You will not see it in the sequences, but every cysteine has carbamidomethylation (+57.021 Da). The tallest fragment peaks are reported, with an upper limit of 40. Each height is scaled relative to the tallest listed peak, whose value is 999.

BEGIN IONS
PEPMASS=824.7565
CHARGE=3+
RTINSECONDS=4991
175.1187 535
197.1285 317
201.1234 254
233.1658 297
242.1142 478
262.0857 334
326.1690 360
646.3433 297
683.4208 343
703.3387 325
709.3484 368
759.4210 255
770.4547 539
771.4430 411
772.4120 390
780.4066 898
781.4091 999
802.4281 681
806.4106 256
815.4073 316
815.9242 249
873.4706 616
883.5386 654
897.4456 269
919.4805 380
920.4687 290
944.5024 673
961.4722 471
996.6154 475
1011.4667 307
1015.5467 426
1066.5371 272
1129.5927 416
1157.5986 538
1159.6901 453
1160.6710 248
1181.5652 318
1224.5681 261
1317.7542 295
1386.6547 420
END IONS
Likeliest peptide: IFPHLYLGSEWNAANLEELQK
Confidence: 90%
Modified residues: none
Monoisotopic mass: 2471.2485 Da
Precursor error: -0.3 ppm
Intensity explained: 21%
Backbone bonds with an ion: 7 of 20
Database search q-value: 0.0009
Protein match: Protein phosphatase Slingshot homolog 3 (Ssh3, Q8K330)
Precursor neutral mass: 2471.248 Da
Ions assigned:
m/z 233.1658: a2
m/z 646.3433: y5
m/z 759.4210: y6
m/z 873.4706: y7
m/z 944.5024: y8
m/z 1015.5467: y9
m/z 1129.5927: y10
m/z 1157.5986: b10

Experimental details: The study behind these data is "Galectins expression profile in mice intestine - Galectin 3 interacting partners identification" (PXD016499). The sample derives from Mus musculus. Digestion enzyme: trypsin. Method used for fragmentation: HCD.